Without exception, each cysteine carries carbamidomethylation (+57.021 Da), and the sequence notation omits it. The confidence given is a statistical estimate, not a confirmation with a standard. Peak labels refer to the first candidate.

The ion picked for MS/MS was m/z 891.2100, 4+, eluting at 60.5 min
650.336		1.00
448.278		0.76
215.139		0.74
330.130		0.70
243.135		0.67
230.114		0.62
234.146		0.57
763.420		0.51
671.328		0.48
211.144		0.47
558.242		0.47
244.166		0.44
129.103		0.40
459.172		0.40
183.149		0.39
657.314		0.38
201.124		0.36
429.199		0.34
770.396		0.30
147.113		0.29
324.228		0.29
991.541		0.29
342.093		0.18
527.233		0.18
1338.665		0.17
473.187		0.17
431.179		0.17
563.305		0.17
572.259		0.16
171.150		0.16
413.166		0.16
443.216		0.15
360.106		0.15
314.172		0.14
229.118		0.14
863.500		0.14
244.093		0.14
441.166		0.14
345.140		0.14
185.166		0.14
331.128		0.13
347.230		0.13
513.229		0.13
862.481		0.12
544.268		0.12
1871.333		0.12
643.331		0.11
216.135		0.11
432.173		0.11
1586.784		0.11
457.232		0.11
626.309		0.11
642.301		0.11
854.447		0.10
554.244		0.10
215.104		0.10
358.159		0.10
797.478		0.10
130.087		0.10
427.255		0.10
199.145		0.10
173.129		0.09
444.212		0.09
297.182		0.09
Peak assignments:
y1 +K	147.113
y2 +S	234.146
y3 +L	347.230
y4 +T	448.278
y5 +D	563.305
y6 +S	650.336
y7 +I	763.420
y9 +EV	991.541
y1-H2O	129.103
y1-NH3	130.087
y2-H2O	216.135
Rank 1: GQVTALPVNSPMNKGDTEVMKCIVEVISDTLSK with an M+1 precursor, good, 90%
Modifications: only the fixed ones | Molecular formula: C151H258N40O52S3 | Calculated mass: 3559.7936 Da | Bonds covered: 8 of 32 | Protein match: Chromogranin-A (CHGA, P10645) | Species: Homo sapiens | Precursor neutral mass: 3560.811 Da (M+1 peak)

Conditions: The sample material stems from Homo sapiens. Fragmentation | HCD.